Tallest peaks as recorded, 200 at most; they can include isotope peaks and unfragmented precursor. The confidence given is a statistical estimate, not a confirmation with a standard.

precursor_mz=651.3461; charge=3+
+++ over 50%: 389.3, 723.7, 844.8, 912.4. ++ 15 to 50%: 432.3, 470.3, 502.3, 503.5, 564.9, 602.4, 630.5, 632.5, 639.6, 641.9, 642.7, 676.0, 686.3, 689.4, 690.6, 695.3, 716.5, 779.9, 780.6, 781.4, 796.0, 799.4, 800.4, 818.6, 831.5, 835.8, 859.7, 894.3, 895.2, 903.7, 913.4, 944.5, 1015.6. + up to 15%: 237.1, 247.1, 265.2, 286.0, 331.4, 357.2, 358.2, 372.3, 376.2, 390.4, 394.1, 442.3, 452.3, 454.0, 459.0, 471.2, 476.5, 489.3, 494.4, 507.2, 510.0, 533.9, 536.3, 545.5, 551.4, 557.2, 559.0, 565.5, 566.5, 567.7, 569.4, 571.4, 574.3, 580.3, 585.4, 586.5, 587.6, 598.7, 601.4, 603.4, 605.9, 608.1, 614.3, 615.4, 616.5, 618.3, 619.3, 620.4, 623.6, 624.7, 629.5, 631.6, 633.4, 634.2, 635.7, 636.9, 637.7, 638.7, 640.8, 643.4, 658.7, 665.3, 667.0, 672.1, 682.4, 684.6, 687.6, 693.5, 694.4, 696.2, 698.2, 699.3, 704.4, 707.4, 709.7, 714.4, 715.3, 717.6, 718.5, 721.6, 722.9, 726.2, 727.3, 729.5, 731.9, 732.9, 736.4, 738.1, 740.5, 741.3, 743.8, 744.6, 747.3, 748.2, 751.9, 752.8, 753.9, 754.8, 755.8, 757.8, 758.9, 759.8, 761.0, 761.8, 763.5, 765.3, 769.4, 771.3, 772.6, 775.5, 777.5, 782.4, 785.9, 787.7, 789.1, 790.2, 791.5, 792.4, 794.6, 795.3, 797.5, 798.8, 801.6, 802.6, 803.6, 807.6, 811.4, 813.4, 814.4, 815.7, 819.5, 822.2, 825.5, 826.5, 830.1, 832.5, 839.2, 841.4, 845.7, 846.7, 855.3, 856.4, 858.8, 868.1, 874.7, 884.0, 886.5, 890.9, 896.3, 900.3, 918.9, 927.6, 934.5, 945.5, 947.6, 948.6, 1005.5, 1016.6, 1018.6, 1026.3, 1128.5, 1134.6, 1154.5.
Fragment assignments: 432.3 = y4; 545.5 = y5; 602.4 = y6; 689.4 = y7; 818.6 = y8; 947.6 = y9; 1018.6 = y10; 630.5 = y12++; 723.7 = y14++; 779.9 = y15++; 844.8 = y16++; 265.2 = b2; 394.1 = b3; 507.2 = b4; 693.5 = b6; 934.5 = b8; 1005.5 = b9; 1134.6 = b10; 567.7 = b10++; 632.5 = b11++; 676.0 = b12++; 704.4 = b13++; 761.0 = b14++; 811.4 = b15++; 903.7 = b17++; 585.4 = y6-NH3; 695.3 = y13++ or b13-H2O++; 586.5 = y6-NH3 isotope; 603.4 = y6 isotope; 690.6 = y7 isotope; 819.5 = y8 isotope; 948.6 = y9 isotope
Peptide: YTELGEKLAEESGITIAK (prob. 0.99)
Cleavages seen: 13 of 17
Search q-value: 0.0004
Neutral mass: 1951.016 Da
Residues the ladder does not order: Y1-T2, G5-E6, K7-L8, I16-A17

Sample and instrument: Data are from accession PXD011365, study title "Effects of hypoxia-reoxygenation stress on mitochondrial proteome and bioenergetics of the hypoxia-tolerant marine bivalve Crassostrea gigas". The sample material stems from Magallana gigas. Experimental condition: material: gill mitochondria. Proteolysis was carried out with trypsin. The fragmentation method was CID. The fragment scans are low resolution (about ±0.5 m/z).